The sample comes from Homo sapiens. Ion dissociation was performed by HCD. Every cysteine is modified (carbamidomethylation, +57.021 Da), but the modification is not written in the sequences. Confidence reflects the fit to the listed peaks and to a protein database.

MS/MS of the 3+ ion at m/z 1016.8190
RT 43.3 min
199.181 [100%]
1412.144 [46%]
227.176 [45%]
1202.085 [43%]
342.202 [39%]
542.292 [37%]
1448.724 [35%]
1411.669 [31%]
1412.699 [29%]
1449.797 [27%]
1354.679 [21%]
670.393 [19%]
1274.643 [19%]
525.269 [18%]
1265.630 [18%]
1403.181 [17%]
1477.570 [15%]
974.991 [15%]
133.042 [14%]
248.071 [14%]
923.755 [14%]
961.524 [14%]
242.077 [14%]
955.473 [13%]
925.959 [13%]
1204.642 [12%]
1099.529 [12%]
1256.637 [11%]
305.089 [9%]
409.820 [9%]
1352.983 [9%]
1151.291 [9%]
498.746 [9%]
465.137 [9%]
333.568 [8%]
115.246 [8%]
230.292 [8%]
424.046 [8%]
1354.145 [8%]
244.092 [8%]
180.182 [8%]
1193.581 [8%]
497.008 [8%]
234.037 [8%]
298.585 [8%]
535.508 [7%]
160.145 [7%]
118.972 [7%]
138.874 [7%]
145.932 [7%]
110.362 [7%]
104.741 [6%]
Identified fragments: 542.292 (y5), 670.393 (y6 +K), 961.524 (y8 +YQ), 1448.724 (y12), 974.991 (y16++), 1202.085 (y20++), 1354.145 (y23++ +CGS), 1411.669 (y24++ +D), 227.176 (b2 +IL), 342.202 (b3 +D), 244.092 (y2-NH3), 525.269 (y5-NH3), 1193.581 (y20-NH3++), 1265.630 (y22-NH3++), 199.181 (a2), 133.042 (imm(C(cam)))
Call: ILDCGSPDIEVHTYPFGWYQKPIAQN
Estimated probability: 90%
Other contenders: n/a
Mass error: -4.4 ppm; Matched intensity: 51%; Bonds covered: 8 of 25